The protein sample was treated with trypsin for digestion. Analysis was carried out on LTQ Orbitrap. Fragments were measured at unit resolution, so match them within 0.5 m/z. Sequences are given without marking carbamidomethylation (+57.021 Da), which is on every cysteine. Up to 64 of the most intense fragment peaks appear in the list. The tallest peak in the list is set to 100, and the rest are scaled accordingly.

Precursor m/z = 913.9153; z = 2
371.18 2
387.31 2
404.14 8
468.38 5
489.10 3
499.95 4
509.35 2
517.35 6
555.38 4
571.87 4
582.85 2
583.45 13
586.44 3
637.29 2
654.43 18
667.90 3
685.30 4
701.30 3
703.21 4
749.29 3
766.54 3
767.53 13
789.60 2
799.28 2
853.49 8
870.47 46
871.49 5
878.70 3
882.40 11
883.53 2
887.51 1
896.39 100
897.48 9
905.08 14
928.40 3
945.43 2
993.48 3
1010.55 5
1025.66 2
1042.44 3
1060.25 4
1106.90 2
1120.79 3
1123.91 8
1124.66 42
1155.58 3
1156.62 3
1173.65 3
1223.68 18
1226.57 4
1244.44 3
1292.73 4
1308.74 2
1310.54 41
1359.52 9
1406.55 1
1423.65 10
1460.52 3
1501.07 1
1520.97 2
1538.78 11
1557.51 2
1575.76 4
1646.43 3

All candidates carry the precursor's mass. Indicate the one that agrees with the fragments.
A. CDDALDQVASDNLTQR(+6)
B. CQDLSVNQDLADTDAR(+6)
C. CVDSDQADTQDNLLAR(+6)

It's B: CQDLSVNQDLADTDAR(+6).

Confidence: 99%
Explained peaks:
1124.66,y10
1310.54,y12
654.43,y6
1223.68,y11
905.08,p-18(2+)
767.53,y7
583.45,y5
1538.78,y14
882.40,y8
1423.65,y13
1359.52,b12
404.14,b3
517.35,b4
468.38,y4
1010.55,y9
685.30,b6-18
1226.57,b11-18
1575.76,b14
1292.73,y12-18
1244.44,b11
1155.58,b10-18
1173.65,b10
1042.44,b9-18
928.40,b8-17
1460.52,b13
993.48,y9-17
586.44,b5-18
387.31,b3-17
637.29,y6-17
945.43,b8
883.53,y8 M+1